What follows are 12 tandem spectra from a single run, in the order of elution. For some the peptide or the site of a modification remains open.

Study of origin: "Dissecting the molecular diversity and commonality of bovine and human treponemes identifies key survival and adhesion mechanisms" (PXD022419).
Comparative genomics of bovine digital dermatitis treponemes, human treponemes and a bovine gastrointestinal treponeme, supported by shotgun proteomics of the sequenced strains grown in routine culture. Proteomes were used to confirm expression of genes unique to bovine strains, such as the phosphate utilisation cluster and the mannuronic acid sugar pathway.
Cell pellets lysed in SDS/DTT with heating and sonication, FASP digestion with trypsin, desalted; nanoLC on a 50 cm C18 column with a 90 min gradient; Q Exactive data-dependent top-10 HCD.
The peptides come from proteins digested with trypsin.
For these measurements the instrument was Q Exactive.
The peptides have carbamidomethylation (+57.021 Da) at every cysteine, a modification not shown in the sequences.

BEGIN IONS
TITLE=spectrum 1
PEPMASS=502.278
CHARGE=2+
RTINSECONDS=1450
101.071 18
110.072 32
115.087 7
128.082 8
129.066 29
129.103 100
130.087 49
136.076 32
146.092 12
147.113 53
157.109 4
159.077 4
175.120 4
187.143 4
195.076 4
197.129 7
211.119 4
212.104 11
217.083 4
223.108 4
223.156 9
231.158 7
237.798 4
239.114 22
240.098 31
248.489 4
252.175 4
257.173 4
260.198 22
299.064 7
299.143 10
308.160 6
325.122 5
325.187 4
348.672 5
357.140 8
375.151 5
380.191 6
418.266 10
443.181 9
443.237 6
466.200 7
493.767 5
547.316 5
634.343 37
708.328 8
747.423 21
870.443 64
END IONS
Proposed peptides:
* QQLSEGTIK	almost certain, 99%
Modified residues: none
Intensity explained: 51%
Residues the ladder does not order: S4-E5, G6-T7
Assigned peaks: {"101.071": "a1+", "129.103": "y1-H2O+", "130.087": "y1-NH3+", "147.113": "y1+", "239.114": "b2-H2O+", "240.098": "b2-NH3+", "260.198": "y2+", "375.151": "internal SEGT", "418.266": "y4+", "493.767": "precursor-NH3++", "634.343": "y6+", "747.423": "y7+"}

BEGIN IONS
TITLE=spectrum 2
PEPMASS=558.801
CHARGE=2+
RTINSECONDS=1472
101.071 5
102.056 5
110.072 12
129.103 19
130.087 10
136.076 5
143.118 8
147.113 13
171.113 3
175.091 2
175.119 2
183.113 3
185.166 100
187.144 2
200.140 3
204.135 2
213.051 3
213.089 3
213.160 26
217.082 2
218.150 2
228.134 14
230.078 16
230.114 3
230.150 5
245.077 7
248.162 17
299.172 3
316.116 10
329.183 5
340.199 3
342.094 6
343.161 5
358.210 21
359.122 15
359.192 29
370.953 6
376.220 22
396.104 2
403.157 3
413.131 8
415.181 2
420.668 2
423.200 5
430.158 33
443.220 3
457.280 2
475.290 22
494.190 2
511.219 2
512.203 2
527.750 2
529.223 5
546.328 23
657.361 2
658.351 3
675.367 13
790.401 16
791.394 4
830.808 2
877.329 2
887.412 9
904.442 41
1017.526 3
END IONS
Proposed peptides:
* VLNDEAVQTK	almost certain, 99%
Modified residues: none
Intensity explained: 85%
Residues the ladder does not order: none
Assigned peaks: {"101.071": "Imm-Q", "102.056": "Imm-E", "129.103": "y1-H2O+", "130.087": "y1-NH3+", "143.118": "internal AV-CO", "147.113": "y1+", "171.113": "internal AV", "185.166": "a2+", "200.140": "internal LN-CO", "213.160": "b2+", "217.082": "internal DE-CO", "228.134": "internal LN", "230.078": "internal ND", "230.114": "internal QT", "230.150": "y2-H2O+", "245.077": "internal DE", "248.162": "y2+", "299.172": "internal AVQ", "316.116": "internal DEA", "329.183": "y6-H2O++", "343.161": "internal LND", "358.210": "y3-H2O+", "359.122": "internal NDE", "359.192": "y3-NH3+", "376.220": "y3+", "415.181": "internal DEAV", "430.158": "internal NDEA", "457.280": "y4-H2O+", "475.290": "y4+", "546.328": "y5+", "657.361": "y6-H2O+", "658.351": "y6-NH3+", "675.367": "y6+", "790.401": "y7+", "887.412": "y8-NH3+", "904.442": "y8+", "1017.526": "y9+"}

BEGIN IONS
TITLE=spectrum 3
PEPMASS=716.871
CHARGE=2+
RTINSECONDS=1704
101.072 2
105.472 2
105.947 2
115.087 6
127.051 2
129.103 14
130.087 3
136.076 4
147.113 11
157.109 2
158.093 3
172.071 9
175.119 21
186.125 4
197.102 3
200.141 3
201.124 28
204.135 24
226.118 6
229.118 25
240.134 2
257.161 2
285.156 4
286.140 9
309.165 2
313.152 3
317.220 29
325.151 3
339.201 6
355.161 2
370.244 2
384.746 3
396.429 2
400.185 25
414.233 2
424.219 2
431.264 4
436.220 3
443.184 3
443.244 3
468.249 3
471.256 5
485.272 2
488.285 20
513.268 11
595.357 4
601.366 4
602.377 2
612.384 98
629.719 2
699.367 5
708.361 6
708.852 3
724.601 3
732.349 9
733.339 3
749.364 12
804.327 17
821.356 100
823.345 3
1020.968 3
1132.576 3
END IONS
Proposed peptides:
* RGSGYGAGDPQLVR	highly likely, 90%
Modified residues: none
Intensity explained: 46%
Residues the ladder does not order: R1-S3, G4-D9, P10-V13
Assigned peaks: {"101.072": "Imm-Q", "136.076": "Imm-Y", "157.109": "y1-H2O+", "158.093": "y1-NH3+", "175.119": "y1+", "197.102": "b2-NH3+", "226.118": "internal PQ", "257.161": "y2-NH3+", "339.201": "internal PQL", "370.244": "y3-NH3+", "595.357": "y5-NH3+", "612.384": "y5+", "708.361": "precursor-NH3++", "804.327": "b9-NH3+", "821.356": "b9+", "1132.576": "y11+"}

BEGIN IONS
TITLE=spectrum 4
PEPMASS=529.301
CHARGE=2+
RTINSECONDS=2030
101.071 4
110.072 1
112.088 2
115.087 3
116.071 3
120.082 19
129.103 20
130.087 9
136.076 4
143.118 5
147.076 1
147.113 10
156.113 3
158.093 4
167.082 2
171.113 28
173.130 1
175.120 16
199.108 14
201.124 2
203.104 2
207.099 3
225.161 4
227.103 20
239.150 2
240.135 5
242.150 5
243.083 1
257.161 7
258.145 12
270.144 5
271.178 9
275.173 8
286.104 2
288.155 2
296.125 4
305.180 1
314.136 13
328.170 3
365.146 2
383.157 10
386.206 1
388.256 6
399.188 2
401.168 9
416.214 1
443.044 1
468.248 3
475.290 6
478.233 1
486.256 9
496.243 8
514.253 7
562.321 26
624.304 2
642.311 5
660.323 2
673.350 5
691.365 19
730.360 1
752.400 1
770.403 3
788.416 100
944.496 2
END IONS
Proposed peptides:
* LGVPESSLQK	almost certain, 99%
Modified residues: none
Intensity explained: 72%
Residues the ladder does not order: L1-G2
Assigned peaks: {"101.071": "Imm-Q", "129.103": "y1-H2O+", "130.087": "y1-NH3+", "143.118": "a2+", "147.113": "y1+", "171.113": "b2+", "173.130": "internal SL-CO", "199.108": "internal PE-CO", "201.124": "internal SL", "227.103": "internal PE", "242.150": "internal LQ", "257.161": "y2-H2O+", "258.145": "y2-NH3+", "270.144": "internal SSL-H2O", "275.173": "y2+", "288.155": "internal SSL", "296.125": "internal PES-H2O", "314.136": "internal PES", "388.256": "y3+", "401.168": "internal PESS", "416.214": "internal SSLQ", "475.290": "y4+", "514.253": "internal PESSL", "562.321": "y5+", "642.311": "internal PESSLQ", "673.350": "y6-H2O+", "691.365": "y6+", "770.403": "y7-H2O+", "788.416": "y7+"}

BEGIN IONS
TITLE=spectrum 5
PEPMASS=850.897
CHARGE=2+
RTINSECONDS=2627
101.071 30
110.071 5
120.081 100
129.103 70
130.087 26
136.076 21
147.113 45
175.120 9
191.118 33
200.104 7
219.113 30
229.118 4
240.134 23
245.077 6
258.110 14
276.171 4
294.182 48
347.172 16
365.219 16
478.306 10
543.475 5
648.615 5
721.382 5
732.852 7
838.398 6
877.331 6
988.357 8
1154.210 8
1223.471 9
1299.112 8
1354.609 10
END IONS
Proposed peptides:
* FAQEKEMDEDLAFK	highly likely, 90%
Modified residues: none
Intensity explained: 77%
Residues the ladder does not order: F1-A2, E4-D10
Assigned peaks: {"101.071": "Imm-Q", "120.081": "Imm-F", "129.103": "y1-H2O+", "130.087": "y1-NH3+", "147.113": "y1+", "191.118": "a2+", "200.104": "internal AQ", "219.113": "b2+", "229.118": "internal DL", "245.077": "internal DE", "258.110": "internal QE", "276.171": "y2-H2O+", "294.182": "y2+", "347.172": "b3+", "365.219": "y3+", "478.306": "y4+"}

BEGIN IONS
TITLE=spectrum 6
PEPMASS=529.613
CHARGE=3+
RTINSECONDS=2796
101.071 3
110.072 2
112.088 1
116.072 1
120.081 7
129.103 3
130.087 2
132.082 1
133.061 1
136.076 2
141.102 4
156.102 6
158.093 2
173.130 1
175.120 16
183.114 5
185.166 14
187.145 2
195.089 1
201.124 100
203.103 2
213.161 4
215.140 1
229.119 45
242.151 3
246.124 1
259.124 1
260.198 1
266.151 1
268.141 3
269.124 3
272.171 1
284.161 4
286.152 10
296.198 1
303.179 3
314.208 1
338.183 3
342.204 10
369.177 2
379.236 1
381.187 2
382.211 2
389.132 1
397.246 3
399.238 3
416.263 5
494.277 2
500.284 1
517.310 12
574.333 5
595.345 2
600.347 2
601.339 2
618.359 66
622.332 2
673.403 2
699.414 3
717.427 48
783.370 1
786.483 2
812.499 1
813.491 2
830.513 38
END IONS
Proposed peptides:
* HGSVIQFAVSGEDIK	about even, 60%
Assigned peaks: {"101.071": "Imm-Q", "110.072": "Imm-H", "120.081": "Imm-F", "129.103": "y1-H2O+", "130.087": "y1-NH3+", "195.089": "b2+", "260.198": "y2+", "381.187": "b4+", "494.277": "b5+", "622.332": "b6+"}
Further peaks fit a co-eluting peptide: DILVTTIQR (2+), giving y1+ 175.120, b2+ 229.119, y2+ 303.179, b3+ 342.204, y3+ 416.263, y4+ 517.310, y5+ 618.359, y6+ 717.427, y7+ 830.513

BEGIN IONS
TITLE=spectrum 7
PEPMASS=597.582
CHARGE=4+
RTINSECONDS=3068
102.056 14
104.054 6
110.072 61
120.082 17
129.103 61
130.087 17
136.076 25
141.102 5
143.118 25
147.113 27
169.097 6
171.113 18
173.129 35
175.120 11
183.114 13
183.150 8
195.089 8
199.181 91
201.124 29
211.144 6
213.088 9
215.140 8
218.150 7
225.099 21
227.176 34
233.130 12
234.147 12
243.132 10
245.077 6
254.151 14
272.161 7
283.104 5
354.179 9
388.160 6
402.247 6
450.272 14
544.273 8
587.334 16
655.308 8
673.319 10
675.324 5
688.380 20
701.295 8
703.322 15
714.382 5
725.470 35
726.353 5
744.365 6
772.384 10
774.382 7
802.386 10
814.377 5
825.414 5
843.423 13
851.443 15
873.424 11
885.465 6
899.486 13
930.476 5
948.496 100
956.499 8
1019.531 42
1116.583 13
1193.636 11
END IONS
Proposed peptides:
* ILEGGKTEAVAVTVAPYTHGFVK	highly likely, 90%
Modified residues: none
Intensity explained: 70%
Residues the ladder does not order: E3-A9, V10-V14, G20-V22
Assigned peaks: {"102.056": "Imm-E", "110.072": "Imm-H", "120.082": "Imm-F", "129.103": "y1-H2O+", "130.087": "y1-NH3+", "136.076": "Imm-Y", "141.102": "internal AP-CO", "143.118": "internal AV-CO", "147.113": "y1+", "169.097": "internal AP", "171.113": "internal AV", "173.129": "internal VT-CO", "183.114": "internal VT-H2O", "195.089": "internal HG", "199.181": "a2+", "201.124": "internal VT", "215.140": "internal LE-CO", "227.176": "b2+", "243.132": "internal LE", "254.151": "internal AVT-H2O", "272.161": "internal AVT", "450.272": "y4+", "587.334": "y5+", "688.380": "y6+", "703.322": "internal PYTHGF", "851.443": "y7+", "899.486": "b9+", "948.496": "y8+", "1019.531": "y9+"}

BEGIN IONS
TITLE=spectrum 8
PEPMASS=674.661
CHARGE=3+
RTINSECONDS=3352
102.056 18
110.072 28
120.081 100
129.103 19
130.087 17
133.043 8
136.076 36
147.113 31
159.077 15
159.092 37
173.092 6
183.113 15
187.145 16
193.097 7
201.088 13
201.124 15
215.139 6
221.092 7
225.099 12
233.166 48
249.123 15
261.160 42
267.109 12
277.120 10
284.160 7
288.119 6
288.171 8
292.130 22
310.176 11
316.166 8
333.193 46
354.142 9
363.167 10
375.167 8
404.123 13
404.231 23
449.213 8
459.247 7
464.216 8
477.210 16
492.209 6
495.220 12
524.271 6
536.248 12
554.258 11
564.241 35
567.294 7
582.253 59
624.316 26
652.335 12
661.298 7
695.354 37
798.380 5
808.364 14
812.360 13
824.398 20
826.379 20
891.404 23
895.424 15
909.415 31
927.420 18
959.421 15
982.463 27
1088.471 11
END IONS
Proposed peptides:
* EVEHSPFTLSAEAGYAWK	almost certain, 99%
Modified residues: none
Intensity explained: 76%
Residues the ladder does not order: E1-H4, P6-F7
Assigned peaks: {"102.056": "a1+", "110.072": "Imm-H", "120.081": "Imm-F", "129.103": "y1-H2O+", "130.087": "y1-NH3+", "136.076": "Imm-Y", "147.113": "y1+", "159.077": "internal SA", "159.092": "Imm-W", "173.092": "internal AE-CO", "187.145": "internal TL-CO", "193.097": "internal GY-CO", "201.088": "internal AE", "201.124": "a2+", "215.139": "internal TL", "221.092": "internal GY", "225.099": "internal HS", "249.123": "internal FT", "267.109": "internal EH", "288.119": "internal SAE", "292.130": "internal AGY", "316.166": "y2-NH3+", "333.193": "y2+", "354.142": "internal EHS", "363.167": "internal AGYA", "404.231": "y3+", "464.216": "b8++", "477.210": "b4-H2O+", "495.220": "b4+", "554.258": "a5+", "564.241": "b5-H2O+", "567.294": "y4+", "582.253": "b5+", "624.316": "y5+", "661.298": "b6-H2O+", "695.354": "y6+", "798.380": "a7+", "808.364": "b7-H2O+", "824.398": "y7+", "826.379": "b7+", "895.424": "y8+", "909.415": "b8-H2O+", "927.420": "b8+", "982.463": "y9+"}
Further peaks fit a co-eluting peptide: IFEFCGADVYK (2+), giving b2+ 261.160, y2+ 310.176, y4+ 524.271, y6+ 652.335, y7+ 812.360, y9+ 1088.471

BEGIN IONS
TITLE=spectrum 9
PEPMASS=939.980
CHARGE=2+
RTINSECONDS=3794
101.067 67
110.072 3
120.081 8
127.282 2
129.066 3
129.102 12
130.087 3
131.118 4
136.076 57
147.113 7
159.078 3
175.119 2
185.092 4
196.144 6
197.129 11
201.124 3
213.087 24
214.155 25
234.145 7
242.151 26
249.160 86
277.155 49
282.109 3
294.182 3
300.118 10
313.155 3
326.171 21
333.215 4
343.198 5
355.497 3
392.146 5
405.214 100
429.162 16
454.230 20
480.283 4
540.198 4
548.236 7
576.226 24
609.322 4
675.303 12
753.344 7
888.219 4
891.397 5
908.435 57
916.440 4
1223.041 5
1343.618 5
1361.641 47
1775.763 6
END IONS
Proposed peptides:
* YIQIPDLQPSDEFVSK	almost certain, 99%
Modified residues: none
Intensity explained: 71%
Residues the ladder does not order: Y1-I2, I4-Q8, P9-D11
Assigned peaks: {"120.081": "Imm-F", "129.102": "y1-H2O+", "130.087": "y1-NH3+", "136.076": "Imm-Y", "147.113": "y1+", "185.092": "internal PS", "213.087": "internal PD", "214.155": "internal IQ-CO", "234.145": "y2+", "242.151": "internal IQ", "249.160": "a2+", "277.155": "b2+", "282.109": "internal PSD-H2O", "300.118": "internal PSD", "326.171": "internal IPD", "333.215": "y3+", "392.146": "internal DEF", "405.214": "b3+", "429.162": "internal PSDE", "454.230": "internal QIPD", "480.283": "y4+", "609.322": "y5+", "675.303": "internal PSDEFV", "908.435": "y8+"}

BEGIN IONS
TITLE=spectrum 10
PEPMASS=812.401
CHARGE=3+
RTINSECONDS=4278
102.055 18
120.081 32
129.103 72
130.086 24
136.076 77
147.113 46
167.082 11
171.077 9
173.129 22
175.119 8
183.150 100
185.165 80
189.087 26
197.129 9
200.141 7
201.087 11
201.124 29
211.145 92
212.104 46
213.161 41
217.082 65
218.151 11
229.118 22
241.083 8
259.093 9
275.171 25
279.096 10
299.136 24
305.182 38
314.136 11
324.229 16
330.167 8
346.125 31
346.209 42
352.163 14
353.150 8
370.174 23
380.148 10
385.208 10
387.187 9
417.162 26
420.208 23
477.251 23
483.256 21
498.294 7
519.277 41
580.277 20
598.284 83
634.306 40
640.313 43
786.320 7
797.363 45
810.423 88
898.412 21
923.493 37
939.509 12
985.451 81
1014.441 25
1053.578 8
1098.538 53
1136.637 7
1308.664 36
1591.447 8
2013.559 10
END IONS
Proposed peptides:
* TDEAPNSAIDIPLLSTYDVDSAK	almost certain, 99%
Modified residues: none
Intensity explained: 54%
Residues the ladder does not order: T1-D2, P5-A8, I9-D10, P12-L13
Assigned peaks: {"102.055": "Imm-E", "129.103": "y1-H2O+", "130.086": "y1-NH3+", "136.076": "Imm-Y", "147.113": "y1+", "189.087": "a2+", "200.141": "y2-H2O+", "201.124": "y2-NH3+", "217.082": "b2+", "218.151": "y2+", "299.136": "internal PNS", "305.182": "y3+", "324.229": "internal IPL", "346.125": "b3+", "370.174": "internal APNS", "380.148": "internal TYD", "387.187": "internal SAID", "417.162": "b4+", "420.208": "y4+", "483.256": "internal PNSAI", "519.277": "y5+", "598.284": "internal PNSAID", "634.306": "y6+", "786.320": "b8+", "797.363": "y7+", "898.412": "y8+", "985.451": "y9+", "1014.441": "b10+", "1098.538": "y10+", "1308.664": "y12+"}
Further peaks fit a co-eluting peptide: IVGDLKPSEITVEELGLYMAGAK (3+), giving b2+ 213.161, y3+ 275.171, y4+ 346.209, b4+ 385.208, y5+ 477.251, b5+ 498.294, y6+ 640.313, y8+ 810.423, b9+ 939.509

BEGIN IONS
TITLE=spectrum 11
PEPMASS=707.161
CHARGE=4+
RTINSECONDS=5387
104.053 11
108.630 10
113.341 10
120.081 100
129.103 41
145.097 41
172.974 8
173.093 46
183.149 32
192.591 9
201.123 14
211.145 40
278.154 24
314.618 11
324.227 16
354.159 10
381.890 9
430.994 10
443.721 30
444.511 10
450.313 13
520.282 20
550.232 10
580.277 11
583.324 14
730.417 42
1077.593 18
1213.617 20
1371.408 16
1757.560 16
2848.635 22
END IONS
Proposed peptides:
* TAISNLDILKEPGIGIIFSLPIIEMK	about even, 60%
Assigned peaks: {"104.053": "Imm-M", "120.081": "Imm-F", "129.103": "y1-H2O+", "145.097": "a2+", "173.093": "b2+", "183.149": "internal LP-CO", "201.123": "internal IS", "211.145": "internal LP", "278.154": "y2+", "324.227": "internal LPI", "520.282": "y4+", "730.417": "y6+", "1077.593": "y9+"}

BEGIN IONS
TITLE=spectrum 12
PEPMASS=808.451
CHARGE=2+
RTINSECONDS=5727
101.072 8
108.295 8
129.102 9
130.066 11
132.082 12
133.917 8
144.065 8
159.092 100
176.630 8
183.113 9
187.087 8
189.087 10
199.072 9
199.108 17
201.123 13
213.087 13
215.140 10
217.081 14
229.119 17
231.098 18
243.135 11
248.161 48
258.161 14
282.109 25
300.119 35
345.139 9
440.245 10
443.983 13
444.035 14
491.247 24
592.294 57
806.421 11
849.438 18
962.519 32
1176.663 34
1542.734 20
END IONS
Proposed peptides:
* TPIQTIIGMMELLR	highly likely, 90%
Modified residues: none
Intensity explained: 17%
Residues the ladder does not order: T1-P2, I3-Q4, T5-I6, G8-R14
Assigned peaks: {"101.072": "Imm-Q", "199.108": "b2+", "440.245": "b4+", "849.438": "y7+", "962.519": "y8+", "1176.663": "y10+"}